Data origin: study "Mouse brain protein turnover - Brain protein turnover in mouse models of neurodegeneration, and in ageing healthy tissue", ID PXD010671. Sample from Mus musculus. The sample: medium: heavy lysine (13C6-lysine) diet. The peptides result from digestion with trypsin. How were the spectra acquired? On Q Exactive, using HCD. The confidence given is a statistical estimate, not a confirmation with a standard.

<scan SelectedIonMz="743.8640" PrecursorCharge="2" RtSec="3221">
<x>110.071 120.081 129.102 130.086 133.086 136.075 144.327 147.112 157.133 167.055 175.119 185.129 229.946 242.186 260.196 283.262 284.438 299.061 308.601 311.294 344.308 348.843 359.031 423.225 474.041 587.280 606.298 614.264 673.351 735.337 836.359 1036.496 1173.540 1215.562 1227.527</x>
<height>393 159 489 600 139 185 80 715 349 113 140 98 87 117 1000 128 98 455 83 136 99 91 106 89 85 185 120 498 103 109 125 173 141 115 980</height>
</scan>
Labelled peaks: 147.112 = y1 +K, 260.196 = y2 +I, 673.351 = y5 +LYD(na), 1036.496 = y8 +FTD, 1173.540 = y9 +H, 587.280 = y9^2, 185.129 = b2 +AL, 1227.527 = b10, 614.264 = b10^2, 129.102 = y1-H2O, 130.086 = y1-NH3, 242.186 = y2-H2O, 157.133 = a2, 110.071 = imm(H), 120.081 = imm(F), 136.075 = imm(Y)
ID: ALEHFTDLYDIK + a sodium ion in place of a proton (+21.982 Da) (site open) - good
Observed mass: 1485.713 Da